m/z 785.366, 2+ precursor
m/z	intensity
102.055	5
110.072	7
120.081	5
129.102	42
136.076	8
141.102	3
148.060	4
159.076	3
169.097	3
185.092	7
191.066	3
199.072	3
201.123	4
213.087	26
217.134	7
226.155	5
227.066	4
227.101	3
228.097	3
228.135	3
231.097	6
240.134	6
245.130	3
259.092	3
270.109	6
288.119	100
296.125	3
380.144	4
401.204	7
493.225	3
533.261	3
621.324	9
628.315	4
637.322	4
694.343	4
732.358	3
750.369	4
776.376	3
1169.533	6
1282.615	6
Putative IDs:
  ASSSSLEKSYELPDG (probable, 90%)
Modifications: none
Elemental formula: C66H104N16O28
Share of listed intensity explained: 57%
Cleavages seen: 5 of 14
Precursor neutral mass: 1568.717 Da
Residues the ladder does not order: A1-S2, S3-L6, E7-E11, D14-G15
Annotation: {"288.119": "y3", "213.087": "internal-PD", "136.076": "imm Y", "185.092": "internal-PD-CO", "401.204": "y4", "270.109": "y3-H2O", "1169.533": "b11", "1282.615": "b12", "102.055": "imm E", "201.123": "internal-SL", "380.144": "internal-SYE", "159.076": "b2", "533.261": "b6", "228.097": "b3-H2O", "191.066": "y2"}

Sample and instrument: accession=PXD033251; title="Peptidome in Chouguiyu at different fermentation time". The sample was obtained from Siniperca chuatsi. The study profiles the peptidome of Chouguiyu, a traditional fermented mandarin fish, after 0, 4 and 8 days of fermentation, with three samples per time point. It aims to identify ACE inhibitory peptides, their precursor proteins, and the microbes whose proteases may form them. Experimental condition: material: fermented fish (Chouguiyu); treatment: spontaneous fermentation; time: 8 days fermentation; extract: peptide extract (0.01 M HCl, ethanol deproteinised). The samples were not digested with a protease. Spectra were acquired by HCD fragmentation; the instrument was Q Exactive HF.